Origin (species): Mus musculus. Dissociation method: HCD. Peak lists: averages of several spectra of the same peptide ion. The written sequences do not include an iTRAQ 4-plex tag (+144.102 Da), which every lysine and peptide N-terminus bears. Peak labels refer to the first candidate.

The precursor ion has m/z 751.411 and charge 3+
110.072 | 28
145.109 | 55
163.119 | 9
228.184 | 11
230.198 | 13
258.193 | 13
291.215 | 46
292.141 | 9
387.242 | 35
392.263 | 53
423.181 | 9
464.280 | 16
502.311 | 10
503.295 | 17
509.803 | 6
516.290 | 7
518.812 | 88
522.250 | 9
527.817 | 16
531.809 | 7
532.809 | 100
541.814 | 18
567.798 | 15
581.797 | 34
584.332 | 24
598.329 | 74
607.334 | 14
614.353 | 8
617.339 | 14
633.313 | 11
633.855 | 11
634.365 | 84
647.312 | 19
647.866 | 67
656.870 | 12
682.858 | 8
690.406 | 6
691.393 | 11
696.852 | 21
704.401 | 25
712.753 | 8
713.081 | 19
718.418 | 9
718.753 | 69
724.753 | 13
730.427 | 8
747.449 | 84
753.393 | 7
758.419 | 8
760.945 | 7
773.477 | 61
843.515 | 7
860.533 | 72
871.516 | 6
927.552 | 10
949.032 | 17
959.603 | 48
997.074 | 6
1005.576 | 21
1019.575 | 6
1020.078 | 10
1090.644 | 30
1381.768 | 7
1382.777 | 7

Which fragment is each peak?
| m/z | ion |
|---|---|
| 291.215 | y1 +K |
| 392.263 | y2 +T |
| 634.365 | y4 +NQ |
| 747.449 | y5 +L |
| 860.533 | y6 +I |
| 959.603 | y7 +V |
| 1090.644 | y8 +M |
| 614.353 | y9^2+ +H |
| 1381.768 | y11 +PG |
| 691.393 | y11^2+ |
| 258.193 | b1 +I |
| 581.797 | b8^2+ |
| 647.312 | b9^2+ +M |
| 696.852 | b10^2+ +V |
| 753.393 | b11^2+ +I |
| 502.311 | y3-18 |
| 503.295 | y3-17 |
| 617.339 | y4-17 |
| 730.427 | y5-17 |
| 843.515 | y6-17 |
| 633.855 | y10-18^2+ |
| 949.032 | y15-98^2+ |
| 773.477 | b5-98 |
| 387.242 | b5-98^2+ |
| 927.552 | b7-98 |
| 464.280 | b7-98^2+ |
| 532.809 | b8-98^2+ |
| 598.329 | b9-98^2+ |
| 647.866 | b10-98^2+ |
| 704.401 | b11-98^2+ |
| 760.945 | b12-98^2+ |
| 230.198 | a1 |
| 718.753 | precursor-98^3+ |
| 292.141 | internal PGH |
| 423.181 | internal PGHM |
| 522.250 | internal PGHMV |
| 110.072 | immonium H |
| 145.109 | whole tag |
| 1382.777 | y11 isotope |

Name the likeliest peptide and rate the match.
1) ISSKS(ph)PGHMVILNQTK: 85%
2) ISS(ph)KSPGHMVILNQTK: 5%
3) IS(ph)SKSPGHMVILNQTK: 5%

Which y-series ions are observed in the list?
y1, y2, y4, y5, y6, y7, y8, y9 and y11.

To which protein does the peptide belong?
SAFB-like transcription modulator (Sltm, Q8CH25), residues 548 to 563.